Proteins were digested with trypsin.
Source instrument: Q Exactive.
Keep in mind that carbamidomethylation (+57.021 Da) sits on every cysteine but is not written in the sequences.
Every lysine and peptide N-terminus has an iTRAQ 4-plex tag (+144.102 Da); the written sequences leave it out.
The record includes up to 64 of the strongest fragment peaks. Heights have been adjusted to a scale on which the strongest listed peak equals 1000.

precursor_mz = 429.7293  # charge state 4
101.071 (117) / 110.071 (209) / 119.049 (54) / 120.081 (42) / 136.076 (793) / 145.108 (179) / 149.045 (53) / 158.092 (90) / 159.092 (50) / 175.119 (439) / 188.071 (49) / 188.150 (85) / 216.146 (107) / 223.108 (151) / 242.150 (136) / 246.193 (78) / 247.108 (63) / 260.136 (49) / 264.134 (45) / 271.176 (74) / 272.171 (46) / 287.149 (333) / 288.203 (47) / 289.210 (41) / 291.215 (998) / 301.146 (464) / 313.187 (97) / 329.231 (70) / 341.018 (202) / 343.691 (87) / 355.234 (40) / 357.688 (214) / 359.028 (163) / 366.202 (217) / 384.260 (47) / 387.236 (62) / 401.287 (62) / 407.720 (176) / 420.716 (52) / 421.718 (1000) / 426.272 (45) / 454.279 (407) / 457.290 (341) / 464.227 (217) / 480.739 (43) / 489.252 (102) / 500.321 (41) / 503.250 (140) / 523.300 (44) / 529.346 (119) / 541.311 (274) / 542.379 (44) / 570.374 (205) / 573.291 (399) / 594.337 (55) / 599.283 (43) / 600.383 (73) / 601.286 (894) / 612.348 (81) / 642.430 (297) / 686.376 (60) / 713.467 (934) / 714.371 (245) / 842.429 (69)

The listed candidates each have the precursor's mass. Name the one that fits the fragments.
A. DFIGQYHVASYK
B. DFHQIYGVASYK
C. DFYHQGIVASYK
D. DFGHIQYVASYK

DFGHIQYVASYK (D).

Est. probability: 0.99
Fragment ions: 291.215 is y1, 454.279 is y2, 541.311 is y3, 612.348 is y4, 260.136 is b1, 464.227 is b3, 601.286 is b4, 301.146 is b4++, 714.371 is b5, 357.688 is b5++, 842.429 is b6, 421.718 is b6++, 503.250 is b7++, 523.300 is y3-H2O, 594.337 is y4-H2O, 573.291 is a4, 686.376 is a5, 242.150 is internal IQ, 101.071 is Q immonium, 110.071 is H immonium, 120.081 is F immonium, 136.076 is Y immonium, 145.108 is intact tag